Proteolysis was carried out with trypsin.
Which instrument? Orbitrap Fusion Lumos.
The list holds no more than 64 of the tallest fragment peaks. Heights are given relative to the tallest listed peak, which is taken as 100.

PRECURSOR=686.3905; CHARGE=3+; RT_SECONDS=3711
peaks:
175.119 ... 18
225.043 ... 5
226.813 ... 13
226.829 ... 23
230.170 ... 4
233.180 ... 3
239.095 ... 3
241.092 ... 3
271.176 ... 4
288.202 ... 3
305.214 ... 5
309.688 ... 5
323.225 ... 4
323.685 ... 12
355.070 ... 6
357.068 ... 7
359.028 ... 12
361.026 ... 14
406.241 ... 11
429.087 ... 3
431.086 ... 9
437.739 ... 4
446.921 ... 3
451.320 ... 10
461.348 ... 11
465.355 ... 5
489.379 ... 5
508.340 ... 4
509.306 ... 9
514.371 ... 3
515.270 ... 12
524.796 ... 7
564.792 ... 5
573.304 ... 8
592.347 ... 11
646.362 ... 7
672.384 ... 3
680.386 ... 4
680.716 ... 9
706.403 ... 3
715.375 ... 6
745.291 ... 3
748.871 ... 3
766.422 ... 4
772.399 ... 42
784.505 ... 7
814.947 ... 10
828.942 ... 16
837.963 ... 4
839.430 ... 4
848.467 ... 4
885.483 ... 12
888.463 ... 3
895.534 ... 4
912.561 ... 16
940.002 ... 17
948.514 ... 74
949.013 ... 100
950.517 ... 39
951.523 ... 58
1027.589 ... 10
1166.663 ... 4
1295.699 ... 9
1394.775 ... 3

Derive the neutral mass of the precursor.
2056.150 Da; that is (m/z − 1.00728) times 3.

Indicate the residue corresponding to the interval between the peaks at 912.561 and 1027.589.
Taking the difference yields 115.028, in agreement with aspartate (D), residue mass 115.027.

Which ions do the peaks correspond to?
175.119 = y1, 288.202 = y2, 514.371 = y4, 784.505 = y7, 912.561 = y8, 1027.589 = y9, 592.347 = y10(2+), 706.403 = y12(2+), 848.467 = y14(2+), 509.306 = b2, 646.362 = b3, 323.685 = b3(2+), 437.739 = b5(2+), 573.304 = b7(2+), 715.375 = b10(2+), 772.399 = b11(2+), 828.942 = b12(2+), 885.483 = b13(2+), 271.176 = y2-NH3, 895.534 = y8-NH3, 1166.663 = y10-NH3, 1295.699 = y11-NH3, 1394.775 = y12-NH3, 766.422 = y13-NH3(2+), 564.792 = b7-NH3(2+), 680.386 = p-H2O(3+), 680.716 = p-NH3(3+), 305.214 = whole tag

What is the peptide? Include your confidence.
(+304.21)-GFHVERDQVGNILIR, near certain

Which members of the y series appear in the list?
y1, y2, y4, y7, y8, y9, y10, y12 and y14.

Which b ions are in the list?
b2, b3, b5, b7, b10, b11, b12 and b13.

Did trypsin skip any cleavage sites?
1; cleavage was missed after R6.